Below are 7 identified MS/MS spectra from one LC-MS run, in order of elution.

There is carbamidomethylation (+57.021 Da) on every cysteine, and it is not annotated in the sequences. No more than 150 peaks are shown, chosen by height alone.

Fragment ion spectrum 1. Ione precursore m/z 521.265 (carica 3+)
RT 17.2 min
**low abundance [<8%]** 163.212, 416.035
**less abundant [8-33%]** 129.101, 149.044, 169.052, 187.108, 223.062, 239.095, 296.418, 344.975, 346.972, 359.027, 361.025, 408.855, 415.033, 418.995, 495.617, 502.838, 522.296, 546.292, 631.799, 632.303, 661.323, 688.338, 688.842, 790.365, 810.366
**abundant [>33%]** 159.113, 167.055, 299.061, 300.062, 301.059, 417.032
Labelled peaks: 129.101 -> y1-H2O, 159.113 -> a2, 187.108 -> b2, 546.292 -> y5, 631.799 -> y11++, 632.303 -> y11++ isotope, 661.323 -> y6, 688.338 -> y12++, 688.842 -> y12++ isotope, 790.365 -> y7
Putative peptide: SVLSEQKEN[+0.9840]GADRK
Conf.: 0.90
Modifications: deamidation on N9; Bonds covered: 5 of 13; Protein's organism: Bacillus atrophaeus

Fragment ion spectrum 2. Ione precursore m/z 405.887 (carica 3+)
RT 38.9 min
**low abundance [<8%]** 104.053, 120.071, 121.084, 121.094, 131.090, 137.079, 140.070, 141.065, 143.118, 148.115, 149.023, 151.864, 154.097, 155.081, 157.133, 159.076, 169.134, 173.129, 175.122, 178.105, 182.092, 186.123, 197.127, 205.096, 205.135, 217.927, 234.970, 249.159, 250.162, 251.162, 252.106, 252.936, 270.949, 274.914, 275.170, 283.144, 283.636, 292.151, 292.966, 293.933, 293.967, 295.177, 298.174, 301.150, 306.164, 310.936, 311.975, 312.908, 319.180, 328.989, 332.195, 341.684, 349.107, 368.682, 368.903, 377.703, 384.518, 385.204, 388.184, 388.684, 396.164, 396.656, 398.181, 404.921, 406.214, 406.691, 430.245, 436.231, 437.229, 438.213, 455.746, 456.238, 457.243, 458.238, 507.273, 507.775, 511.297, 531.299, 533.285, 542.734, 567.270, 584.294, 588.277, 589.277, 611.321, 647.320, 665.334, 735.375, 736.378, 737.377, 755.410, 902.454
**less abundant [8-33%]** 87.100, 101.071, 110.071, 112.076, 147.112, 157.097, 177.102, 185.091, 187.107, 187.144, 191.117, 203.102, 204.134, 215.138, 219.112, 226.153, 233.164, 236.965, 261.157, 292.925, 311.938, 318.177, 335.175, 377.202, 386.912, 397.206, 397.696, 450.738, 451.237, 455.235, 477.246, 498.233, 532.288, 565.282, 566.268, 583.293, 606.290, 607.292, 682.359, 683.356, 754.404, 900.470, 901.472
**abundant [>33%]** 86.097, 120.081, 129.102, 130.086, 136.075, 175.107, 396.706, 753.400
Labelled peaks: 86.097 -> Imm-L/I, 87.100 -> Imm-L/I isotope, 101.071 -> Imm-Q, 110.071 -> Imm-H, 120.081 -> Imm-F, 121.084 -> Imm-F isotope, 129.102 -> y1-H2O, 130.086 -> y1-NH3, 131.090 -> y1-NH3 isotope, 147.112 -> y1, 148.115 -> y1 isotope, 175.107 -> a2, 185.091 -> b2-H2O, 186.123 -> y2-H2O, 187.107 -> y2-NH3, 187.144 -> int. TI-CO, 191.117 -> int. FA-CO, 197.127 -> int. TI-H2O, 203.102 -> b2, 204.134 -> y2, 205.135 -> y2 isotope, 215.138 -> int. TI, 219.112 -> int. FA, 233.164 -> int. IF-CO, 252.106 -> int. HN, 261.157 -> int. IF, 283.636 -> y5-NH3++, 292.151 -> y5++, 298.174 -> b3-H2O, 301.150 -> y3-NH3, 318.177 -> y3, 319.180 -> y3 isotope, 332.195 -> int. IFA, 341.684 -> y6++, 377.202 -> y7++, 377.703 -> y7++ isotope, 436.231 -> int. AVQH, 438.213 -> y4-NH3, 450.738 -> y8++, 451.237 -> y8++ isotope, 455.235 -> y4, 456.238 -> y4 isotope, 507.273 -> y9++, 507.775 -> y9++ isotope, 566.268 -> y5-NH3, 567.270 -> y5-NH3 isotope, 583.293 -> y5, 584.294 -> y5 isotope, 665.334 -> y6-NH3, 682.359 -> y6, 736.378 -> y7-NH3, 737.377 -> y7-NH3 isotope, 753.400 -> y7, 754.404 -> y7 isotope, 755.410 -> y7 2nd isotope, 900.470 -> y8, 901.472 -> y8 isotope
Putative peptide: TTIFAVQHNGK
Conf.: 0.99
Modifications: none; Bonds covered: 9 of 10; Protein's organism: Bacillus atrophaeus

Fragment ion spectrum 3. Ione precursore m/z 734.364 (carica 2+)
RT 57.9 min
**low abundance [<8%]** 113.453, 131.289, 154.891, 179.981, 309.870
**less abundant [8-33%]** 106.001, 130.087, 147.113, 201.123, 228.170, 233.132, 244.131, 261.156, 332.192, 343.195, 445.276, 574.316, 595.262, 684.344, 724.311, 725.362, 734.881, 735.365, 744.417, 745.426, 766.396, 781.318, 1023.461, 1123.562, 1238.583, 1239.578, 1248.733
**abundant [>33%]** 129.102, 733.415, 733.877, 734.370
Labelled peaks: 129.102 -> y1-H2O, 130.087 -> y1-NH3, 147.113 -> y1, 228.170 -> b2, 244.131 -> y2-NH3, 261.156 -> y2, 332.192 -> y3, 343.195 -> b3, 445.276 -> y4, 574.316 -> y5, 595.262 -> b5, 724.311 -> b6, 725.362 -> parent-H2O++, 734.370 -> parent++, 744.417 -> y7, 745.426 -> y7 isotope, 781.318 -> b7, 1023.461 -> b9
Putative peptide: VKDIDEGIELANK, carrying an aluminium ion in place of three protons (+23.958 Da) at an undetermined site
Conf.: 0.90
Protein's organism: Bacillus atrophaeus

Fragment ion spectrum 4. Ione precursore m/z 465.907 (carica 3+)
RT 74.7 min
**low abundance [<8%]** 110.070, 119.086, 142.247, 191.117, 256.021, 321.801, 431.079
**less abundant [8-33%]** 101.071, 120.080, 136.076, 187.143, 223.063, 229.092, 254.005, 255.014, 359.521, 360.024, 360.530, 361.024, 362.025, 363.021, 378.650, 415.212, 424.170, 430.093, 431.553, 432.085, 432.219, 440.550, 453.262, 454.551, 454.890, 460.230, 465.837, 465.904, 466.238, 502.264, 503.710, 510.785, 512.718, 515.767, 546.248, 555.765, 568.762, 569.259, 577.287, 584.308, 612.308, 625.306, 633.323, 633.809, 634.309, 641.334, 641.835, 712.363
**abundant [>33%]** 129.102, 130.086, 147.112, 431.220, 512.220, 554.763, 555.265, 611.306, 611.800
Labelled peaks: 120.080 -> Imm-F, 129.102 -> y1-H2O, 130.086 -> y1-NH3, 147.112 -> y1, 187.143 -> y3++, 229.092 -> b2, 460.230 -> parent-NH3+++, 465.904 -> parent+++, 466.238 -> parent+++ isotope, 502.264 -> y9-NH3++, 503.710 -> b9-NH3++, 510.785 -> y9++, 512.220 -> b9++, 512.718 -> b9++ isotope, 568.762 -> b10++, 569.259 -> b10++ isotope, 584.308 -> y10++, 625.306 -> b11++, 641.334 -> y11++, 641.835 -> y11++ isotope
Putative peptide: NNFDLRPAGIIK + a calcium ion in place of two protons (+37.947 Da) (site open)
Conf.: 0.90
Protein's organism: Bacillus atrophaeus

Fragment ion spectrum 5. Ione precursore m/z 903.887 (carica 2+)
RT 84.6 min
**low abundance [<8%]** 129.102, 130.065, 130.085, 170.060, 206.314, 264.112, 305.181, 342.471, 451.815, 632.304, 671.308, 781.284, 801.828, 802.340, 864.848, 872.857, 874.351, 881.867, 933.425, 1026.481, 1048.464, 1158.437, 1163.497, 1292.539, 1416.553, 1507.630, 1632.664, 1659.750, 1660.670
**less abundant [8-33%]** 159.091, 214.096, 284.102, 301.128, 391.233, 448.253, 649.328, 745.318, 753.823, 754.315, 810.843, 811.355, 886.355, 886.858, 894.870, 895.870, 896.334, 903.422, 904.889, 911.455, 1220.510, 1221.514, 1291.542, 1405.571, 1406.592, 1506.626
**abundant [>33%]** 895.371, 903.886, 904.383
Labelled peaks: 129.102 -> y1-H2O, 130.085 -> y1-NH3, 159.091 -> Imm-W, 284.102 -> b2-NH3, 301.128 -> b2, 391.233 -> y3, 448.253 -> y4, 632.304 -> y6-NH3, 649.328 -> y6, 745.318 -> y14-NH3++, 753.823 -> y14++, 781.284 -> b7, 801.828 -> y15-H2O++, 802.340 -> y15-NH3++, 810.843 -> y15++, 894.870 -> parent-H2O++, 895.371 -> parent-NH3++, 895.870 -> parent-NH3++ isotope, 903.886 -> parent++, 904.383 -> parent++ isotope, 904.889 -> parent++ 2nd isotope, 911.455 -> y8, 1026.481 -> y9, 1158.437 -> b10, 1163.497 -> y10, 1220.510 -> y11, 1221.514 -> y11 isotope, 1291.542 -> y12, 1292.539 -> y12 isotope, 1405.571 -> y13, 1416.553 -> b13, 1506.626 -> y14, 1507.630 -> y14 isotope, 1632.664 -> a15, 1660.670 -> b15
Putative peptide: WNTNAGDDYVSNGPFK with a sodium ion in place of a proton (+21.982 Da); the site is not settled
Conf.: 0.90
Protein's organism: Bacillus atrophaeus

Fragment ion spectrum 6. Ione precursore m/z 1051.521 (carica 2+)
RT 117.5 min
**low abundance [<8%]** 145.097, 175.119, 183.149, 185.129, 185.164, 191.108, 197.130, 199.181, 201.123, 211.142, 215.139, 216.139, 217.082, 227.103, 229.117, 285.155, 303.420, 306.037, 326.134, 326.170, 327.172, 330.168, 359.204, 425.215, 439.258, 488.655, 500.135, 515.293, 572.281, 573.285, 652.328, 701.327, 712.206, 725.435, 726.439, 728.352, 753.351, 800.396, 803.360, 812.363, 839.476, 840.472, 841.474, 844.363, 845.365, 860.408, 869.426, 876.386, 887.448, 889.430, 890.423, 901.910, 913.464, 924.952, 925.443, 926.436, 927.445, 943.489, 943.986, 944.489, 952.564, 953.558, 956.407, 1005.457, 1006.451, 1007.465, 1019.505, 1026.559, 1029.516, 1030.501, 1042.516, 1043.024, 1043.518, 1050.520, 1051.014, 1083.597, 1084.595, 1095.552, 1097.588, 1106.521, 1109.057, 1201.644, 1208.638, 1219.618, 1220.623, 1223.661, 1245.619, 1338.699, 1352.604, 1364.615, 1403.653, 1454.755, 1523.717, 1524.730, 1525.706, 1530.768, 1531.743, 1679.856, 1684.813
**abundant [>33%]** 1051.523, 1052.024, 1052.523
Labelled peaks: 175.119 -> y1, 217.082 -> b2, 330.168 -> b3, 425.215 -> y3, 572.281 -> y4, 573.285 -> y4 isotope, 701.327 -> y5, 800.396 -> y6, 943.489 -> y16++, 943.986 -> y16++ isotope, 944.489 -> y16++ 2nd isotope, 1005.457 -> b9, 1026.559 -> y8, 1042.516 -> parent-H2O++, 1043.024 -> parent-H2O++ isotope, 1043.518 -> parent-H2O++ 2nd isotope, 1051.523 -> parent++, 1052.024 -> parent++ isotope, 1052.523 -> parent++ 2nd isotope, 1097.588 -> y9, 1208.638 -> y10-H2O, 1530.768 -> b14, 1684.813 -> y14-NH3
Putative peptide: SELAPEINEALIVEFYSR and a sodium ion in place of a proton (+21.982 Da), position not fixed by the fragments
Conf.: 0.90
Protein's organism: Bacillus atrophaeus

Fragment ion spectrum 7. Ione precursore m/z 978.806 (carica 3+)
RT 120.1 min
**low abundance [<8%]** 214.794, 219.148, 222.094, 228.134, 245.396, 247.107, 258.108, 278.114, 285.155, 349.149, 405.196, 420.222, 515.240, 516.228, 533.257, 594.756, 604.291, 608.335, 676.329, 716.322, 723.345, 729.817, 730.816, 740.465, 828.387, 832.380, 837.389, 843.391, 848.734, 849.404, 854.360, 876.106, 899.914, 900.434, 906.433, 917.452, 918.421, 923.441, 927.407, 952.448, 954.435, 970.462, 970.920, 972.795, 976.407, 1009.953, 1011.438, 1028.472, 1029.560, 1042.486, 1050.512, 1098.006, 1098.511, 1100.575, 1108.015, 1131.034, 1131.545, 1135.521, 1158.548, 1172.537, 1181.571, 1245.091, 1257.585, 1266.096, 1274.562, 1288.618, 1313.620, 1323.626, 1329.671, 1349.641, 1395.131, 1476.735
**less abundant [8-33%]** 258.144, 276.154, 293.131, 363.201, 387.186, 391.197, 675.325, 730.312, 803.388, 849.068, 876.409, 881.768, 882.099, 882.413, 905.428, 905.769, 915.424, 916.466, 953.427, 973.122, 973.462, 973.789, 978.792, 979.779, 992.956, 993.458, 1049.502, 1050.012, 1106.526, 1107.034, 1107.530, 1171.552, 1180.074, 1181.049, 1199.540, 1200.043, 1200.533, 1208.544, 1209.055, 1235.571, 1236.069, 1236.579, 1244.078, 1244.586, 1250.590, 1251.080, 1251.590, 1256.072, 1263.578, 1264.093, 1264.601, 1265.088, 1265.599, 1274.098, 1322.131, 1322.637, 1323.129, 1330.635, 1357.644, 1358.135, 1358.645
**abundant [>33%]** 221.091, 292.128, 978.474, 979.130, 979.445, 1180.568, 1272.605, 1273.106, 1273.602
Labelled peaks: 221.091 -> b2, 222.094 -> b2 isotope, 228.134 -> int. NL, 258.108 -> int. QE, 258.144 -> y2-H2O, 276.154 -> y2, 285.155 -> int. VGQ, 292.128 -> b3, 293.131 -> b3 isotope, 363.201 -> a4, 387.186 -> y3-H2O, 391.197 -> b4, 405.196 -> y3, 515.240 -> y4-H2O, 516.228 -> y4-NH3, 533.257 -> y4, 604.291 -> y5, 675.325 -> y6, 676.329 -> y6 isotope, 723.345 -> b7, 803.388 -> y7, 837.389 -> b8, 916.466 -> y8, 972.795 -> parent-H2O+++, 973.122 -> parent-NH3+++, 973.462 -> parent-NH3+++ isotope, 973.789 -> parent-NH3+++ 2nd isotope, 992.956 -> y17++, 993.458 -> y17++ isotope, 1029.560 -> y9, 1049.502 -> y18++, 1050.012 -> y18++ isotope, 1050.512 -> y18++ 2nd isotope, 1098.006 -> y19-NH3++, 1098.511 -> y19-NH3++ isotope, 1100.575 -> y10, 1106.526 -> y19++, 1107.034 -> y19++ isotope, 1107.530 -> y19++ 2nd isotope, 1171.552 -> y20-NH3++, 1180.074 -> y20++, 1180.568 -> y20++ isotope, 1235.571 -> y21-NH3++, 1236.069 -> y21-NH3++ isotope, 1236.579 -> y21-NH3++ 2nd isotope, 1244.078 -> y21++, 1244.586 -> y21++ isotope, 1245.091 -> y21++ 2nd isotope, 1263.578 -> y22-H2O++, 1264.093 -> y22-NH3++, 1264.601 -> y22-NH3++ isotope, 1272.605 -> y22++, 1273.106 -> y22++ isotope, 1273.602 -> y22++ 2nd isotope, 1274.098 -> y22++ 3rd isotope, 1313.620 -> y23-NH3++, 1322.131 -> y23++, 1322.637 -> y23++ isotope, 1323.129 -> y23++ 2nd isotope, 1323.626 -> y23++ 3rd isotope, 1329.671 -> y12, 1357.644 -> y24++, 1358.135 -> y24++ isotope, 1358.645 -> y24++ 2nd isotope, 1476.735 -> y13
Putative peptide: GYAVGQFNLNNLEFTQAILQAAQEEK + a potassium ion in place of a proton (+37.956 Da) (site open)
Conf.: 0.90
Protein's organism: Bacillus atrophaeus

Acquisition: The sample was taken from Bacillus atrophaeus ATCC 9372. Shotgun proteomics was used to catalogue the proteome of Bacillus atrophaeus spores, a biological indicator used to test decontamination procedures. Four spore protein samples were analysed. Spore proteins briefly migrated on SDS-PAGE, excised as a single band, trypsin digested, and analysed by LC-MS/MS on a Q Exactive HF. Conditions of this sample: strain: ATCC 9372; material: spores; extract: SDS-PAGE single band, trypsin digest. The digesting enzyme was trypsin. The data come from Q Exactive HF.